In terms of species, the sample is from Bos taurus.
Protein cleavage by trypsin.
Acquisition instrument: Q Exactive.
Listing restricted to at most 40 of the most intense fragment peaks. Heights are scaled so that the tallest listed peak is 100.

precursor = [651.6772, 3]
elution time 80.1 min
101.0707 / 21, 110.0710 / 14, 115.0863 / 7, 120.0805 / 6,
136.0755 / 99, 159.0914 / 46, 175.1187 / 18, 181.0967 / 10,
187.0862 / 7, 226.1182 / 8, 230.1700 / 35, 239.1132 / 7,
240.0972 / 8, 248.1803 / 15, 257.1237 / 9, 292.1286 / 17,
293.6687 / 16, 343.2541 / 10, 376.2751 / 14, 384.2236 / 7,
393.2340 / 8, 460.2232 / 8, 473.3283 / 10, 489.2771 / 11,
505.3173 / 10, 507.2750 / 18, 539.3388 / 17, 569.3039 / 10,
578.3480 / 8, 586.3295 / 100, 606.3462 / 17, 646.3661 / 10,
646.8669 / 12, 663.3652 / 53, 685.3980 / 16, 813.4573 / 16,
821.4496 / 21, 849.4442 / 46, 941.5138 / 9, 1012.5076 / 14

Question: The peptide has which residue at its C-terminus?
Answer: The residue is arginine (R).

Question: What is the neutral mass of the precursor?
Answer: The m/z less the proton mass (1.00728), all multiplied by 3, is 1952.010 Da.

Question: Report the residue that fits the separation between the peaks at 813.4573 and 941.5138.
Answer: They sit 128.0565 apart, and that matches glutamine (Q) (residue mass 128.0586).

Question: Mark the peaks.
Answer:
101.0707: Imm-Q
136.0755: Imm-Y
159.0914: Imm-W
175.1187: y1
230.1700: whole tag
257.1237: internal QQ
292.1286: internal YQ
293.6687: y6++
393.2340: b1
489.2771: y5
507.2750: b2
569.3039: y6-NH3
578.3480: a3
586.3295: y6
606.3462: b3
663.3652: b4
685.3980: y7
813.4573: y8
821.4496: a5
849.4442: b5
941.5138: y9
1012.5076: b6

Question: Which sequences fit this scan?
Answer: [TMT6plex]-YNVGWYQQVPGSGLR
Match confidence: very high, 99%
Close rivals: -

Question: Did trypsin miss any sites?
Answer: None.

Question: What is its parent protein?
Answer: Ig-like domain-containing protein (A0AAA9TUD4), residues 32 to 46 (not unique: other genes encoding it, 3).

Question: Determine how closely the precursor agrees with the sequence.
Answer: The m/z calculates to 651.6775, so the error is -0.5 ppm.

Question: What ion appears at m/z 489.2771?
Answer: The peak at m/z 489.2771 is y5: the last 5 residues (GSGLR), charge 1+.